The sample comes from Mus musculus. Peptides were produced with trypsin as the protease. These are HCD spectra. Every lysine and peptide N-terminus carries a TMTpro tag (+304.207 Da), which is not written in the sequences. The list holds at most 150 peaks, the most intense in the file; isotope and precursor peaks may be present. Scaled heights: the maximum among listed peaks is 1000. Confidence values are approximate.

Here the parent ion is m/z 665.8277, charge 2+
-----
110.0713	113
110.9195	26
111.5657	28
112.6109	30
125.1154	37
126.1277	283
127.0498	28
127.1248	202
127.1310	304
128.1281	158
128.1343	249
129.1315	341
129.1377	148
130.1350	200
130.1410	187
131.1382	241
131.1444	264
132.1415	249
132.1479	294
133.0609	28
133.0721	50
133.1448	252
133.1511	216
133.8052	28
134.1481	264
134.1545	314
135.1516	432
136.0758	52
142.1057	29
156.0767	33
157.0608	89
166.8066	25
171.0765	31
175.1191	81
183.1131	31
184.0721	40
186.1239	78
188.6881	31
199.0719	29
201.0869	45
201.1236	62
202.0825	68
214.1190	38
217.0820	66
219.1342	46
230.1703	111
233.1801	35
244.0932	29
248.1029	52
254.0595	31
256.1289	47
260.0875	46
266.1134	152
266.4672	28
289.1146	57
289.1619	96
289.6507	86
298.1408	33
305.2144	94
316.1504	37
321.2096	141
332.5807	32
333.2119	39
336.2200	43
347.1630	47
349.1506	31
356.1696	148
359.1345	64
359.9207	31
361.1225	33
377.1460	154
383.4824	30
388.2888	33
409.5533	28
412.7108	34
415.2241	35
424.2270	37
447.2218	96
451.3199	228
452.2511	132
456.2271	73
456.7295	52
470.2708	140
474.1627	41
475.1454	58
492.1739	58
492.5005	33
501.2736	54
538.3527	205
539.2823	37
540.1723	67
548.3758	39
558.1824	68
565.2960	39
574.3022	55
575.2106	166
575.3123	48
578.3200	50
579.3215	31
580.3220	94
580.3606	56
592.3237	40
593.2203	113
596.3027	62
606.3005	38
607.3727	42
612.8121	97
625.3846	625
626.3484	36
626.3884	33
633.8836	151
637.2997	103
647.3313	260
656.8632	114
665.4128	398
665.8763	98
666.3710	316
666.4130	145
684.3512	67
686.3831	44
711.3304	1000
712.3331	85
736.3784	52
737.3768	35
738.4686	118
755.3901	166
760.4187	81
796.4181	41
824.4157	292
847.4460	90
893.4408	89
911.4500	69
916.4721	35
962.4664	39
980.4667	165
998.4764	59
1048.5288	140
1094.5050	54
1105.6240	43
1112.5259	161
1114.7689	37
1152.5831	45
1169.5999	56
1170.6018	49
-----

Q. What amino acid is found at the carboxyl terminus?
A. It is threonine (T).

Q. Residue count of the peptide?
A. 10 residues in total.

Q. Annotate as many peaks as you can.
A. 219.1342 (y2+ +VT) | 452.2511 (b1+ +M[+15.9949]) | 539.2823 (b2+ +S) | 596.3027 (b3+ +G) | 711.3304 (b4+ +D) | 824.4157 (b5+ +L) | 911.4500 (b6+ +S) | 998.4764 (b7+ +S) | 1112.5259 (b8+ +N) | 201.1236 (y2-H2O+) | 316.1504 (y3-NH3+) | 647.3313 (b4-CH4SO+) | 760.4187 (b5-CH4SO+) | 847.4460 (b6-CH4SO+) | 893.4408 (b6-H2O+) | 980.4667 (b7-H2O+) | 1048.5288 (b8-CH4SO+) | 1094.5050 (b8-H2O+) | 796.4181 (a5+) | 260.0875 (int. SGD) | 289.1146 (int. SSN) | 305.2144 (tag ion) | 126.1277 (reporter ion) | 127.1248 (reporter ion) | 127.1310 (reporter ion) | 128.1281 (reporter ion) | 128.1343 (reporter ion) | 129.1315 (reporter ion) | 129.1377 (reporter ion) | 130.1350 (reporter ion) | 130.1410 (reporter ion) | 131.1382 (reporter ion) | 131.1444 (reporter ion) | 132.1415 (reporter ion) | 132.1479 (reporter ion) | 133.1448 (reporter ion) | 133.1511 (reporter ion) | 134.1481 (reporter ion) | 134.1545 (reporter ion) | 135.1516 (reporter ion) | 712.3331 (b4+ iso1)

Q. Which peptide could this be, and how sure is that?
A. M[+15.9949]SGDLSSNVT
Certainty: firm

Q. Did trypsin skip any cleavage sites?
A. None were missed.

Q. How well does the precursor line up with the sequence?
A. The expected m/z is 665.8276, making the error +0.1 ppm.

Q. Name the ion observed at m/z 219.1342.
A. That peak, m/z 219.1342, is y2+: the last 2 residues (VT), charge 1+.

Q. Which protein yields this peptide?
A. Keratin, type II cytoskeletal 2 epidermal (KRT2, P35908, Homo sapiens), residues 491 to 500.